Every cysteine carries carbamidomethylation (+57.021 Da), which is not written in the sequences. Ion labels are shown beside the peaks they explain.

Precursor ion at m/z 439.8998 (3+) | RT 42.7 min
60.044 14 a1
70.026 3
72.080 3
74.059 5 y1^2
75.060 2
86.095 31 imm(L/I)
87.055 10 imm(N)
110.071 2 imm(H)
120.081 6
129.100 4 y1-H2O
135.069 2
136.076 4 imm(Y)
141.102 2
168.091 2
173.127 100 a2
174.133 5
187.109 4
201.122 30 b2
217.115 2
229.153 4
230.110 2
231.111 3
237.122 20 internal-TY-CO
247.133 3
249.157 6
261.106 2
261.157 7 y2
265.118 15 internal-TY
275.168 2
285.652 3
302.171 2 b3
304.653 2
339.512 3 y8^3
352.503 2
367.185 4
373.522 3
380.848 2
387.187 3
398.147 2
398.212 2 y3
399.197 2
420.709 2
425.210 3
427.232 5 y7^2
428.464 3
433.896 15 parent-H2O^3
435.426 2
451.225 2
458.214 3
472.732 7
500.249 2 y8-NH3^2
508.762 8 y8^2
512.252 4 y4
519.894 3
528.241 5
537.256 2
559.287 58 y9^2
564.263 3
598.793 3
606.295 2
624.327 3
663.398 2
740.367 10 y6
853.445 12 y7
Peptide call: SLTYLDLNHNK - 0.99
Modified residues: none; Chemical formula: C58H92N16O19; Calculated monoisotopic mass: 1316.6725 Da; Precursor mass error: +3.9 ppm; Backbone bonds with an ion: 8 of 10; Measured neutral mass: 1316.678 Da

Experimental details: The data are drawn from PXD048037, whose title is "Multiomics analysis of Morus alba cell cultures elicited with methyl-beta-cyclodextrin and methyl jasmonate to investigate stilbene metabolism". The sample derives from Morus alba. The sample: material: suspension culture cells; extract: total protein, phenol extraction, tryptic digest; treatment: control (unelicited); time: 24 h. For digestion, trypsin was used. MS instrument: 6550 iFunnel Q-TOF LC/MS | fragmentation: CID.